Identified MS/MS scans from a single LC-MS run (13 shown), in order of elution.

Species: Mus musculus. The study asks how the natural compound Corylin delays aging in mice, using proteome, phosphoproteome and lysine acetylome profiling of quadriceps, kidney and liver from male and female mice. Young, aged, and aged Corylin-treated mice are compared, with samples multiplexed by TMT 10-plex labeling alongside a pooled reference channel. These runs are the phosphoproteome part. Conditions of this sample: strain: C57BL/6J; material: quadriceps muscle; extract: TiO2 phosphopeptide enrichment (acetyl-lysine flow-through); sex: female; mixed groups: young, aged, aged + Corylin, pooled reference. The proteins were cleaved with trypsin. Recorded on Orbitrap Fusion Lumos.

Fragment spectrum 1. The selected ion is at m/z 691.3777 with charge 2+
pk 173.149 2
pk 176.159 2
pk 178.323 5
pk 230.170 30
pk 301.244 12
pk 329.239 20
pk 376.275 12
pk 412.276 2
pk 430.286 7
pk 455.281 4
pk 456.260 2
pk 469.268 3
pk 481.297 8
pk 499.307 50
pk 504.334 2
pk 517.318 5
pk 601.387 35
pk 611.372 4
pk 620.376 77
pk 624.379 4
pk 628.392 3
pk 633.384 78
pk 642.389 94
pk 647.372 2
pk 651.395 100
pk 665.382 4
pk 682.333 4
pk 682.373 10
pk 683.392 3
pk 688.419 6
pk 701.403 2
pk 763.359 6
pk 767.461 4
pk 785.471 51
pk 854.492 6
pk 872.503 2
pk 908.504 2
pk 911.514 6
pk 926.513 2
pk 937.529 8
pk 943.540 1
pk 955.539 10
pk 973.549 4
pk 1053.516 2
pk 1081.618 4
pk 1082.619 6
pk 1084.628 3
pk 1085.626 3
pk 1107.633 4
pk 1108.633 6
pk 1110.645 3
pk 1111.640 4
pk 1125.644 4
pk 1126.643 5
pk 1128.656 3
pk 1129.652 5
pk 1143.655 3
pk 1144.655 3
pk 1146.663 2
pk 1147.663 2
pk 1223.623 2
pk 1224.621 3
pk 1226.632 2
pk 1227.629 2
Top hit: [+229.1629]-VTS[+79.9663]PSPQK[+229.1629]
Confidence: 98%
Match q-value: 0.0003; Stretches of unproven order: none
Annotated peaks: [(376.275, "y1"), (504.334, "y2"), (601.387, "y3"), (688.419, "y4"), (785.471, "y5"), (1053.516, "y7"), (329.239, "b1"), (430.286, "b2"), (767.461, "y5-H2O"), (854.492, "y6-H3PO4"), (955.539, "y7-H3PO4"), (412.276, "b2-H2O"), (499.307, "b3-H3PO4"), (683.392, "b5-H3PO4"), (763.359, "b5-H2O"), (908.504, "b7-H3PO4"), (301.244, "a1"), (642.389, "precursor-H3PO4²⁺"), (682.373, "precursor-H2O²⁺"), (230.170, "tag ion")]

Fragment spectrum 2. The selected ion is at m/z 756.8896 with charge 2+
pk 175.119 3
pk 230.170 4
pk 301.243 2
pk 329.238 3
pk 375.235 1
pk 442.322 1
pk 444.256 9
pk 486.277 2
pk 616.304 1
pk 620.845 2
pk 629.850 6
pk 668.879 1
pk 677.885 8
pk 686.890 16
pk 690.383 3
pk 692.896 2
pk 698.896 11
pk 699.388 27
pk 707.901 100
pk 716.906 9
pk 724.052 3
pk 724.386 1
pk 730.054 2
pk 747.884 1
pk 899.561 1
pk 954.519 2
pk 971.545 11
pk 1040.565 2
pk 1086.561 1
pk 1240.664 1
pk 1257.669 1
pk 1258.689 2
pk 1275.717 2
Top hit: [+229.1629]-VLSNRGDS[+79.9663]LSR
Confidence: 95%
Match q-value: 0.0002; Stretches of unproven order: S3-D7, L9-S10
Annotated peaks: [(175.119, "y1"), (375.235, "y3"), (329.238, "b1"), (442.322, "b2"), (971.545, "b7"), (486.277, "b7²⁺"), (444.256, "y4-H3PO4"), (616.304, "y6-H3PO4"), (1086.561, "y10-H3PO4"), (954.519, "b7-NH3"), (1040.565, "b8-H3PO4"), (620.845, "b10-H3PO4²⁺"), (301.243, "a1"), (707.901, "precursor-H3PO4²⁺"), (747.884, "precursor-H2O²⁺"), (230.170, "tag ion")]

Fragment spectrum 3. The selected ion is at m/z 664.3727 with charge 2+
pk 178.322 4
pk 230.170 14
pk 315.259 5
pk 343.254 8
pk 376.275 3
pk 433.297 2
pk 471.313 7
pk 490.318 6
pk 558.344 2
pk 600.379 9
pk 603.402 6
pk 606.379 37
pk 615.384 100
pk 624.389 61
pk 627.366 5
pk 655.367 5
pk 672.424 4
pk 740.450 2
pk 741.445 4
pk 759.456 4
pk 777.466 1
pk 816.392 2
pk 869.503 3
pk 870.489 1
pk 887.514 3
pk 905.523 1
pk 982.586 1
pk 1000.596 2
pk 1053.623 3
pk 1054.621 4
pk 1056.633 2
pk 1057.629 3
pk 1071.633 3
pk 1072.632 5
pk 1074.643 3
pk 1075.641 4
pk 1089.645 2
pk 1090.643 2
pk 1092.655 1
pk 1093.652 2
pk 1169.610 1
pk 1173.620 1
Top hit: [+229.1629]-IQSS[+79.9663]LGGK[+229.1629]
Confidence: 98%
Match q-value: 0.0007; Stretches of unproven order: none
Annotated peaks: [(376.275, "y1"), (433.297, "y2"), (490.318, "y3"), (603.402, "y4"), (343.254, "b1"), (471.313, "b2"), (558.344, "b3"), (672.424, "y5-H3PO4"), (759.456, "y6-H3PO4"), (887.514, "y7-H3PO4"), (627.366, "b4-H3PO4"), (740.450, "b5-H3PO4"), (315.259, "a1"), (615.384, "precursor-H3PO4²⁺"), (655.367, "precursor-H2O²⁺"), (230.170, "tag ion")]

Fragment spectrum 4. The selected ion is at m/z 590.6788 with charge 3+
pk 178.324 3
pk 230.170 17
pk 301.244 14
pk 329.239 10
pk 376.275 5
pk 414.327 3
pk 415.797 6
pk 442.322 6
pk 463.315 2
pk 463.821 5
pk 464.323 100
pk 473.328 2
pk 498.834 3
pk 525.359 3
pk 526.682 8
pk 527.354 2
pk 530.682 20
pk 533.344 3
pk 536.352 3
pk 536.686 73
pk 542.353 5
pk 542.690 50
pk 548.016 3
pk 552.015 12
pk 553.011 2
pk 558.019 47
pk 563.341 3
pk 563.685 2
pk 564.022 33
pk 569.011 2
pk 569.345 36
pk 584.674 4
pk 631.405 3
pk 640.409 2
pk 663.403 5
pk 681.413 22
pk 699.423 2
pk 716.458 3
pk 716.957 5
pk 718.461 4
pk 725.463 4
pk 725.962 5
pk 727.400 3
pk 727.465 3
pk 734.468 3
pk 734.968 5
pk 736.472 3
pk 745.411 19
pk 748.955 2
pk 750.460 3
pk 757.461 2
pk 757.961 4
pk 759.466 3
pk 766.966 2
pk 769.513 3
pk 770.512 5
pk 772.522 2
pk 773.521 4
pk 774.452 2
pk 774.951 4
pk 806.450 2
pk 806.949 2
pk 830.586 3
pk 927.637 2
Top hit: [+229.1629]-VLM[+15.9949]SS[+79.9663]PPK[+229.1629]K[+229.1629]
Confidence: 95%
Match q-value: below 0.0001; Stretches of unproven order: M3-S5, P7-K8
Annotated peaks: [(376.275, "y1"), (830.586, "y3"), (415.797, "y3²⁺"), (927.637, "y4"), (464.323, "y4²⁺"), (329.239, "b1"), (442.322, "b2"), (498.834, "y5-H3PO4²⁺"), (542.353, "y6-H3PO4²⁺"), (525.359, "b3-CH4SO"), (745.411, "b5-H3PO4"), (301.244, "a1"), (414.327, "a2"), (558.019, "precursor-H3PO4³⁺"), (569.345, "precursor-CH4SO³⁺"), (584.674, "precursor-H2O³⁺"), (230.170, "tag ion")]

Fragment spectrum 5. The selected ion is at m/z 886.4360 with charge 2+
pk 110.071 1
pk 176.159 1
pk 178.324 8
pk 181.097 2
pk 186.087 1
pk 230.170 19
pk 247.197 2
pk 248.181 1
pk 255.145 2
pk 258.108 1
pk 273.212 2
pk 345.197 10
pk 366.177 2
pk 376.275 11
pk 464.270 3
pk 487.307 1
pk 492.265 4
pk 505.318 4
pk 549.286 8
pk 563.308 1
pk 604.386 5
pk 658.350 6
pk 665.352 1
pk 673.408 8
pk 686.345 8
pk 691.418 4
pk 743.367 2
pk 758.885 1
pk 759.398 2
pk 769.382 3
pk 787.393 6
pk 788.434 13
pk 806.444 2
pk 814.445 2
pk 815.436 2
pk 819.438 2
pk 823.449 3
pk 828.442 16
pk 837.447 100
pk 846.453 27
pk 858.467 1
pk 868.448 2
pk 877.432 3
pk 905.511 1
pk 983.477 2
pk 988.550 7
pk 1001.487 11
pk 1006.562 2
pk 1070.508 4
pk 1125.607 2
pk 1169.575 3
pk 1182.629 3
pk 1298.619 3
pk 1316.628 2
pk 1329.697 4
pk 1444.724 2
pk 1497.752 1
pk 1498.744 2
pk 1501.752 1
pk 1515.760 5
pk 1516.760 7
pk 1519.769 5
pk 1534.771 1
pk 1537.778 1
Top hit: [+229.1629]-DFGHTVDS[+79.9663]VEK[+229.1629]
Confidence: 90%
Alternative assignments: [+229.1629]-DFGHT[+79.9663]VDSVEK[+229.1629] (confidence 10%)
Stretches of unproven order: V6-D7
Annotated peaks, taking the likeliest candidate: [(376.275, "y1"), (505.318, "y2"), (604.386, "y3"), (345.197, "b1"), (492.265, "b2"), (549.286, "b3"), (686.345, "b4"), (787.393, "b5"), (1001.487, "b7"), (487.307, "y2-H2O"), (673.408, "y4-H3PO4"), (788.434, "y5-H3PO4"), (988.550, "y7-H3PO4"), (1125.607, "y8-H3PO4"), (563.308, "y8-H3PO4²⁺"), (1182.629, "y9-H3PO4"), (1329.697, "y10-H3PO4"), (665.352, "y10-H3PO4²⁺"), (769.382, "b5-H2O"), (868.448, "b6-H2O"), (983.477, "b7-H2O"), (1070.508, "b8-H3PO4"), (1169.575, "b9-H3PO4"), (1298.619, "b10-H3PO4"), (464.270, "a2"), (658.350, "a4"), (759.398, "a5"), (837.447, "precursor-H3PO4²⁺"), (877.432, "precursor-H2O²⁺"), (110.071, "immonium H"), (230.170, "tag ion")]

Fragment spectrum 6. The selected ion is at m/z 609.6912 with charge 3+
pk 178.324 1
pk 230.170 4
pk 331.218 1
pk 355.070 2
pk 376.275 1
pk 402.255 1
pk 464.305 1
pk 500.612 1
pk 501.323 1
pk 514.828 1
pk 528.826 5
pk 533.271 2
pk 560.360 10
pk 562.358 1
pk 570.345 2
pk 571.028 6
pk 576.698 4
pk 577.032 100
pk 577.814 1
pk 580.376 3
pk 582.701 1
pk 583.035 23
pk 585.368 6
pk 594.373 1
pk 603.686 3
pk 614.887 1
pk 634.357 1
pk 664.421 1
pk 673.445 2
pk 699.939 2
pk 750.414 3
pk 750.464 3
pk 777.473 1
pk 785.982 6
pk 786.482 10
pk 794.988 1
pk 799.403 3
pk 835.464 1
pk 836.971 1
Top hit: [+229.1629]-TAVS[+79.9663]K[+229.1629]EIPSK[+229.1629]
Confidence: 99%
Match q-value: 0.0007; Stretches of unproven order: K5-E6, P8-S9
Annotated peaks: [(376.275, "y1"), (560.360, "y3"), (673.445, "y4"), (580.376, "y6²⁺"), (331.218, "b1"), (402.255, "b2"), (501.323, "b3"), (577.814, "b6²⁺"), (634.357, "b7²⁺"), (614.887, "y7-H3PO4²⁺"), (664.421, "y8-H3PO4²⁺"), (699.939, "y9-H3PO4²⁺"), (570.345, "b4-H3PO4"), (464.305, "b5-H3PO4²⁺"), (528.826, "b6-H3PO4²⁺"), (585.368, "b7-H3PO4²⁺"), (577.032, "precursor-H3PO4³⁺"), (603.686, "precursor-H2O³⁺"), (230.170, "tag ion")]

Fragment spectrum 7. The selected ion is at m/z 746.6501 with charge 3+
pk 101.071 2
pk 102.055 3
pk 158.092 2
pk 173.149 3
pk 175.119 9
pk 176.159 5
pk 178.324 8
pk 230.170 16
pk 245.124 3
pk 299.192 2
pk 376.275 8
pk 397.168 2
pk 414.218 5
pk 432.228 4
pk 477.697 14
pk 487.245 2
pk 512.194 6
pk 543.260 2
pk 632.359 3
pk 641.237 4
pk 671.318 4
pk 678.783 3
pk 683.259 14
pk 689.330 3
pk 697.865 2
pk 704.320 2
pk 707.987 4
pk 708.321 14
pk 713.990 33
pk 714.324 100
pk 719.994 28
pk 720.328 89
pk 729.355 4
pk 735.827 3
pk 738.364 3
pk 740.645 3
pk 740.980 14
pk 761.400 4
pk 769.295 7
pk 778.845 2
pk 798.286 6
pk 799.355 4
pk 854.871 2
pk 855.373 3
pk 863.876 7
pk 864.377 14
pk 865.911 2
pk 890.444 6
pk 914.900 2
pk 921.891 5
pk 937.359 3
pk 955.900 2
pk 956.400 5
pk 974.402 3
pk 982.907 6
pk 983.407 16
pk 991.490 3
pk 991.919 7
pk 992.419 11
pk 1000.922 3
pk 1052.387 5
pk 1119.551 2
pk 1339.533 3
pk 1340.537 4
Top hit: [+229.1629]-S[+79.9663]DEQLSSLDRDSGQC[+45.9877]SR
Confidence: 99%
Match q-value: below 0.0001; Stretches of unproven order: S6-D9, S12-S16
Annotated peaks: [(175.119, "y1"), (683.259, "y6"), (798.286, "y7"), (477.697, "y8²⁺"), (678.783, "y12²⁺"), (799.355, "y14²⁺"), (863.876, "y15²⁺"), (397.168, "b1"), (512.194, "b2"), (641.237, "b3"), (769.295, "b4"), (158.092, "y1-NH3"), (245.124, "y2-NH3"), (937.359, "y8-NH3"), (1052.387, "y9-NH3"), (1339.533, "y12-NH3"), (854.871, "y15-H2O²⁺"), (414.218, "b2-H3PO4"), (543.260, "b3-H3PO4"), (671.318, "b4-H3PO4"), (864.377, "b5-H2O"), (729.355, "b11-H3PO4²⁺"), (713.990, "precursor-H3PO4³⁺"), (740.645, "precursor-H2O³⁺"), (740.980, "precursor-NH3³⁺"), (101.071, "immonium Q"), (102.055, "immonium E"), (230.170, "tag ion"), (855.373, "y15-H2O²⁺ iso1"), (1340.537, "y12-NH3 iso1")]

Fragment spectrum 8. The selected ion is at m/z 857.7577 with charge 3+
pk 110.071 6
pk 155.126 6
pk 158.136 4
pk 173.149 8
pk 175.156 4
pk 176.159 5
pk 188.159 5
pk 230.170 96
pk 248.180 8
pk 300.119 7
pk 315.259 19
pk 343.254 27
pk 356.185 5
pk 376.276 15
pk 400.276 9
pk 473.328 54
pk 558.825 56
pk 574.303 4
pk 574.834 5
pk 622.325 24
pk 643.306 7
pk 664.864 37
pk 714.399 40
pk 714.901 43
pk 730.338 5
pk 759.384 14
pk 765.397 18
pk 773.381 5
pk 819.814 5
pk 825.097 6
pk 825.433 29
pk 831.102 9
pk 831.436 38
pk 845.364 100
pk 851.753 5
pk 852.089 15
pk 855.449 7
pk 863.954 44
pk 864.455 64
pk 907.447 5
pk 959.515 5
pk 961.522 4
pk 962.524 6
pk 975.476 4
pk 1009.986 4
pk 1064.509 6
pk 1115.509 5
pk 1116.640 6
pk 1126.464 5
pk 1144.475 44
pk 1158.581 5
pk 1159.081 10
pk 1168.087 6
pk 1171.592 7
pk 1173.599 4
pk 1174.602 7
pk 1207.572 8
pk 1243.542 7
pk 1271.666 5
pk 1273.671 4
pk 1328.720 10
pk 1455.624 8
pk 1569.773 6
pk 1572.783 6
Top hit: [+229.1629]-IGY[+79.9663]SDPSDVPDK[+229.1629]HC[+45.9877]PK[+229.1629]
Confidence: 99%
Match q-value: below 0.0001; Stretches of unproven order: P6-D8, P10-D11
Annotated peaks: [(376.276, "y1"), (473.328, "y2"), (622.325, "y3"), (759.384, "y4"), (1116.640, "y5"), (558.825, "y5²⁺"), (1328.720, "y7"), (664.864, "y7²⁺"), (714.399, "y8²⁺"), (863.954, "y11²⁺"), (343.254, "b1"), (400.276, "b2"), (643.306, "b3"), (730.338, "b4"), (845.364, "b5"), (1144.475, "b8"), (1243.542, "b9"), (1455.624, "b11"), (975.476, "b13²⁺"), (855.449, "y11-NH3²⁺"), (1126.464, "b8-H2O"), (315.259, "a1"), (825.097, "precursor-H3PO4³⁺"), (851.753, "precursor-H2O³⁺"), (852.089, "precursor-NH3³⁺"), (300.119, "SDP internal"), (110.071, "immonium H"), (230.170, "tag ion"), (714.901, "y8²⁺ iso1"), (864.455, "y11²⁺ iso1")]

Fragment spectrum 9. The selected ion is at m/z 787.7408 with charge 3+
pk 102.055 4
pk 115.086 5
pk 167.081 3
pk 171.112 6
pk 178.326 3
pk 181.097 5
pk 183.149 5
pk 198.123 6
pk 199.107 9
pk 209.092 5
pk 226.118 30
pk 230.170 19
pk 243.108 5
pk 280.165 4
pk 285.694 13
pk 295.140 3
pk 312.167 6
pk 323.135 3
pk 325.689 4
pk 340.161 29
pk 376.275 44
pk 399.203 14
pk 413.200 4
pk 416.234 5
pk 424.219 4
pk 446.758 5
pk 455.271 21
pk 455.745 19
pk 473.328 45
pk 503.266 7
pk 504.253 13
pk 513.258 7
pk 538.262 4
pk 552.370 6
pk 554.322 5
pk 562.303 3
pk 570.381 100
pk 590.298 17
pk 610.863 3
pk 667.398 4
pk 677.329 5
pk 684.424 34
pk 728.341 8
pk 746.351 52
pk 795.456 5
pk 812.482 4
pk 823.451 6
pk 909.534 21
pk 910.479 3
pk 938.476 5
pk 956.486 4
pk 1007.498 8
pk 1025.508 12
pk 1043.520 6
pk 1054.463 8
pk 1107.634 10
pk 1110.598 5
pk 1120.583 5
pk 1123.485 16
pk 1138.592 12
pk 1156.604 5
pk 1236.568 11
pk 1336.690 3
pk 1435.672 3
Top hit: [+229.1629]-GESSSS[+79.9663]PISLPTPQNPPK[+229.1629]
Confidence: 98%
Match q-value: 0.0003; Stretches of unproven order: G1-E2, S6-I8, P11-T12
Annotated peaks: [(376.275, "y1"), (473.328, "y2"), (570.381, "y3"), (285.694, "y3²⁺"), (684.424, "y4"), (812.482, "y5"), (909.534, "y6"), (455.271, "y6²⁺"), (1107.634, "y8"), (554.322, "y8²⁺"), (610.863, "y9²⁺"), (416.234, "b2"), (503.266, "b3"), (590.298, "b4"), (677.329, "b5"), (1054.463, "b8"), (552.370, "y3-H2O"), (667.398, "y4-NH3"), (795.456, "y5-NH3"), (446.758, "y6-NH3²⁺"), (746.351, "b6-H3PO4"), (956.486, "b8-H3PO4"), (1043.520, "b9-H3PO4"), (1123.485, "b9-H2O"), (1156.604, "b10-H3PO4"), (1236.568, "b10-H2O"), (562.303, "a4"), (171.112, "PT-CO internal"), (181.097, "PT-H2O internal"), (198.123, "PQ-CO internal"), (199.107, "PT internal"), (226.118, "PQ internal"), (243.108, "QN internal"), (340.161, "PQN internal"), (424.219, "PTPQ internal"), (538.262, "PTPQN internal"), (102.055, "immonium E"), (230.170, "tag ion")]

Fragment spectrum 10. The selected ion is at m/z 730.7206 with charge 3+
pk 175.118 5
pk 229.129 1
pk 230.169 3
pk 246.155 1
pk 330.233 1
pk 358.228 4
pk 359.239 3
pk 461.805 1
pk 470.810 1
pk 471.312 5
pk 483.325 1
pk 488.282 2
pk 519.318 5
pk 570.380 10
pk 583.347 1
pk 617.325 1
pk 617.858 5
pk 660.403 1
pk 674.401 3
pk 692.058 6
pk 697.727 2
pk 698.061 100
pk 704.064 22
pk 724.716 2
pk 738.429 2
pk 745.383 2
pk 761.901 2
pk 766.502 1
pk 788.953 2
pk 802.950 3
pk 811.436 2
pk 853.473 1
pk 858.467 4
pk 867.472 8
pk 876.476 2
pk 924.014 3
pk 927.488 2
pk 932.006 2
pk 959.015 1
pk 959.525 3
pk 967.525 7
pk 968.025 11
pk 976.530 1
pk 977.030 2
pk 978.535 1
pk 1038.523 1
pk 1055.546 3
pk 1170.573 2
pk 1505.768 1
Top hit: [+229.1629]-QLVPVRDQS[+79.9663]LQEELAR
Confidence: 99%
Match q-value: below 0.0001; Stretches of unproven order: P4-V5
Annotated peaks: [(175.118, "y1"), (246.155, "y2"), (359.239, "y3"), (488.282, "y4"), (617.325, "y5"), (745.383, "y6"), (858.467, "y7"), (358.228, "b1"), (471.312, "b2"), (570.380, "b3"), (766.502, "b5"), (461.805, "b6²⁺"), (519.318, "b7²⁺"), (583.347, "b8²⁺"), (229.129, "y2-NH3"), (927.488, "y8-H3PO4"), (1055.546, "y9-H3PO4"), (1170.573, "y10-H3PO4"), (761.901, "y13-H3PO4²⁺"), (811.436, "y14-H3PO4²⁺"), (617.858, "b9-H3PO4²⁺"), (674.401, "b10-H3PO4²⁺"), (738.429, "b11-H3PO4²⁺"), (802.950, "b12-H3PO4²⁺"), (867.472, "b13-H3PO4²⁺"), (924.014, "b14-H3PO4²⁺"), (959.525, "b15-H3PO4²⁺"), (330.233, "a1"), (698.061, "precursor-H3PO4³⁺"), (724.716, "precursor-H2O³⁺"), (230.169, "tag ion")]

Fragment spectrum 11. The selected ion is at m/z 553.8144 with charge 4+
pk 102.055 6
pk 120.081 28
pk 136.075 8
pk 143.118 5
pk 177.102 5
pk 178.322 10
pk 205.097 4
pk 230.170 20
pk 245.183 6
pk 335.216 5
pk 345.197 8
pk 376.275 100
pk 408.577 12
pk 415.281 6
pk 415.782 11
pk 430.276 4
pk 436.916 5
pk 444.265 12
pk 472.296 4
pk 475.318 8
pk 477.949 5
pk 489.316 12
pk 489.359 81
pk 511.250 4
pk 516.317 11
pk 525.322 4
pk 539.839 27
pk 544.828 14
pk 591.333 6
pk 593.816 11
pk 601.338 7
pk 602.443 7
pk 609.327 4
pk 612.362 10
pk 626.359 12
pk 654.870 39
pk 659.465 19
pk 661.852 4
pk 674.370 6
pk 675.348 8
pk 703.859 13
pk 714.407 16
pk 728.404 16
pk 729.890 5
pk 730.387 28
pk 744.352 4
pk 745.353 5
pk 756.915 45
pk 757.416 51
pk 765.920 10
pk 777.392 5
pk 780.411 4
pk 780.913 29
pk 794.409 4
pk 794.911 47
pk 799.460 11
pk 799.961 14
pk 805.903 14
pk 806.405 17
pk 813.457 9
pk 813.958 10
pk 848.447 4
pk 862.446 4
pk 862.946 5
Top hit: [+229.1629]-DVFT[+79.9663]K[+229.1629]GYGFGLIK[+229.1629]
Confidence: 99%
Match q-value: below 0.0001; Stretches of unproven order: T4-G6
Annotated peaks: [(376.275, "y1"), (489.359, "y2"), (245.183, "y2²⁺"), (602.443, "y3"), (659.465, "y4"), (345.197, "b1"), (444.265, "b2"), (591.333, "b3"), (593.816, "b6²⁺"), (675.348, "b7²⁺"), (703.859, "b8²⁺"), (777.392, "b9²⁺"), (805.903, "b10²⁺"), (862.446, "b11²⁺"), (674.370, "b4-H3PO4"), (516.317, "b5-H3PO4²⁺"), (544.828, "b6-H3PO4²⁺"), (626.359, "b7-H3PO4²⁺"), (654.870, "b8-H3PO4²⁺"), (728.404, "b9-H3PO4²⁺"), (756.915, "b10-H3PO4²⁺"), (813.457, "b11-H3PO4²⁺"), (177.102, "GF-CO internal"), (205.097, "GF internal"), (120.081, "immonium F"), (136.075, "immonium Y"), (230.170, "tag ion"), (757.416, "b10-H3PO4²⁺ iso1"), (806.405, "b10²⁺ iso1"), (813.958, "b11-H3PO4²⁺ iso1"), (862.946, "b11²⁺ iso1")]

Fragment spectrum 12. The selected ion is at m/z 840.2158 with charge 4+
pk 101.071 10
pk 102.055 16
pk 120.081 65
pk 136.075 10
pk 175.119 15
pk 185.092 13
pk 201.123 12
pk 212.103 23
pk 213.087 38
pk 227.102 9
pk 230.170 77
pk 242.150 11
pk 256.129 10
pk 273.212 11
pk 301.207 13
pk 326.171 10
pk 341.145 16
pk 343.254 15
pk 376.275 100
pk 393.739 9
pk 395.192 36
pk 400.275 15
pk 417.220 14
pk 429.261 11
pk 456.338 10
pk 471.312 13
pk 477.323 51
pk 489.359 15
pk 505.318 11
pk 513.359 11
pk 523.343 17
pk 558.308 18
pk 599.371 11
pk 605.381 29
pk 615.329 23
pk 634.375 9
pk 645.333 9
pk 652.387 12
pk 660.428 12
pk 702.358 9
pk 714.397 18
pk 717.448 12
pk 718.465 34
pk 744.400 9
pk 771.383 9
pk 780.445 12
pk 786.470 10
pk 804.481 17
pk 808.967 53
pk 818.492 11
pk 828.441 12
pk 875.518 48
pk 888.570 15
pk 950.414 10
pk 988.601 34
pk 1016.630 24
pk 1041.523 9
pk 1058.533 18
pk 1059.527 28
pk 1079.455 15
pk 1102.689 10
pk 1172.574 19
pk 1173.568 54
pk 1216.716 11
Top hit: [+229.1629]-LLGFGSALLDNVDPNPENFVGAGIIQTK[+229.1629]
Confidence: 99%
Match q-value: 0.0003; Stretches of unproven order: L9-D10, N11-V20, G21-A22, G23-I24
Annotated peaks: [(376.275, "y1"), (477.323, "y2"), (605.381, "y3"), (718.465, "y4"), (888.570, "y6"), (1016.630, "y8"), (343.254, "b1"), (456.338, "b2"), (513.359, "b3"), (660.428, "b4"), (717.448, "b5"), (804.481, "b6"), (875.518, "b7"), (988.601, "b8"), (1216.716, "b10"), (786.470, "b6-H2O"), (242.150, "AGI internal"), (341.145, "NPE internal"), (101.071, "immonium Q"), (102.055, "immonium E"), (120.081, "immonium F"), (230.170, "tag ion")]

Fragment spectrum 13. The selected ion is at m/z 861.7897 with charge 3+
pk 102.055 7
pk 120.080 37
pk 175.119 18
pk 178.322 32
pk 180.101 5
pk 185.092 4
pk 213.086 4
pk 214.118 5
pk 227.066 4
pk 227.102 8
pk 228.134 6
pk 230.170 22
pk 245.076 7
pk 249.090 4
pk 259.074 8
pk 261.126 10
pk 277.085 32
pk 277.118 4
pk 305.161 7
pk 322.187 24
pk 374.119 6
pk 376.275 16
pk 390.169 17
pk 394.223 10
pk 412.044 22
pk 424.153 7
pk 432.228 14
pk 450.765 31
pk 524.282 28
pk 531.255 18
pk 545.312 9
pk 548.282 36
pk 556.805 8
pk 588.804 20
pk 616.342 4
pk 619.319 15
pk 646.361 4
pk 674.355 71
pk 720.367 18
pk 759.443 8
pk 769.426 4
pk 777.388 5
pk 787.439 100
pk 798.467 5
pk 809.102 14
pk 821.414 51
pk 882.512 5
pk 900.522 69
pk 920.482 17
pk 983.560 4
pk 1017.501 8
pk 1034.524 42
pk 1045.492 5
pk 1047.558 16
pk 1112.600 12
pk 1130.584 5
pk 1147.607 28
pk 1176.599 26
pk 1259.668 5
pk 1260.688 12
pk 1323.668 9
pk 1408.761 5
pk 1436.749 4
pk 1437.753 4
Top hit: [+229.1629]-SDIEILM[+15.9949]EFLLNVTTAPEFR
Confidence: 99%
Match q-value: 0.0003; Stretches of unproven order: S1-D2, P17-E18
Annotated peaks: [(175.119, "y1"), (322.187, "y2"), (548.282, "y4"), (619.319, "y5"), (720.367, "y6"), (821.414, "y7"), (920.482, "y8"), (1034.524, "y9"), (1147.607, "y10"), (1260.688, "y11"), (432.228, "b2"), (545.312, "b3"), (674.355, "b4"), (787.439, "b5"), (900.522, "b6"), (1047.558, "b7"), (1176.599, "b8"), (1323.668, "b9"), (1436.749, "b10"), (305.161, "y2-NH3"), (531.255, "y4-NH3"), (1017.501, "y9-NH3"), (1130.584, "y10-NH3"), (769.426, "b5-H2O"), (882.512, "b6-H2O"), (983.560, "b7-CH4SO"), (1112.600, "b8-CH4SO"), (1259.668, "b9-CH4SO"), (646.361, "a4"), (759.443, "a5"), (1408.761, "a10"), (214.118, "NV internal"), (227.102, "PE internal"), (228.134, "LN internal"), (249.090, "M[+15.9949]E-CO internal"), (259.074, "M[+15.9949]E-H2O internal"), (261.126, "LM[+15.9949] internal"), (277.085, "M[+15.9949]E internal"), (277.118, "EF internal"), (390.169, "LM[+15.9949]E internal"), (424.153, "M[+15.9949]EF internal"), (102.055, "immonium E"), (120.080, "immonium F"), (230.170, "tag ion"), (1437.753, "b10 iso1")]